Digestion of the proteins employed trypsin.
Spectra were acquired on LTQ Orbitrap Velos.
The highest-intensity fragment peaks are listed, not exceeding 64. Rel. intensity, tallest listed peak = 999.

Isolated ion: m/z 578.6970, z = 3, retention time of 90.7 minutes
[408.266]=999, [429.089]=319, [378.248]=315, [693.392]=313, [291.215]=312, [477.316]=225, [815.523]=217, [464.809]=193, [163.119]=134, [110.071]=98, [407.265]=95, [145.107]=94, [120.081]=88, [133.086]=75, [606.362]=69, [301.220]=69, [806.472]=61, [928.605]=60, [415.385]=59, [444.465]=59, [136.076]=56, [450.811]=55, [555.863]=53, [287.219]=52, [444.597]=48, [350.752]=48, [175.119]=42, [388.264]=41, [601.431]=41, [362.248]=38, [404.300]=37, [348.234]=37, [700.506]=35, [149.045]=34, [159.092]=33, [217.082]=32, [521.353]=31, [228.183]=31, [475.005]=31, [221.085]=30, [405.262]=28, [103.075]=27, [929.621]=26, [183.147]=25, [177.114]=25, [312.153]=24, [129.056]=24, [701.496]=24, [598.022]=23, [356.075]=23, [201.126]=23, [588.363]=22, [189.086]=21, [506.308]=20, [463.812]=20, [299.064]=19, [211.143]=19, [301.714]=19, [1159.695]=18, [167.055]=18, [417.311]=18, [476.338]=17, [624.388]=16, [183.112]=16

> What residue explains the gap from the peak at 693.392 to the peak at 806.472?
Gap 113.080: leucine or isoleucine (L/I), residue mass 113.084.

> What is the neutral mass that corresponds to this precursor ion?
1733.069 Da, the result of (m/z minus 1.00728) times 3.

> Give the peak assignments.
183.112 LS-H2O internal
189.086 SE-CO internal
201.126 LS internal
217.082 SE internal
291.215 y_1
301.220 b_3^2
350.752 b_4^2
378.248 y_2
408.266 b_5^2
417.311 b_1
464.809 b_6^2
477.316 y_3
521.353 b_7^2
555.863 b_8-H2O^2
601.431 b_3
606.362 y_4
693.392 y_5
700.506 b_4
806.472 y_6
815.523 b_5
928.605 b_6

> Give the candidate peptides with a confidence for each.
  [+144.1021]-K[+144.1021]ALVDILSEVSK[+144.1021], probability 99%

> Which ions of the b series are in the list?
b1, b3, b4, b5, b6 and b7.

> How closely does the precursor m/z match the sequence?
Calc. m/z 578.6961, error +1.6 ppm.

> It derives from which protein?
Myb-binding protein 1A (MYBBP1A, Q9BQG0), residues 179 to 190.

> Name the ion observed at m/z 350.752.
That's b_4^2 at m/z 350.752, in other words the first 4 residues (KALV), charge 2+.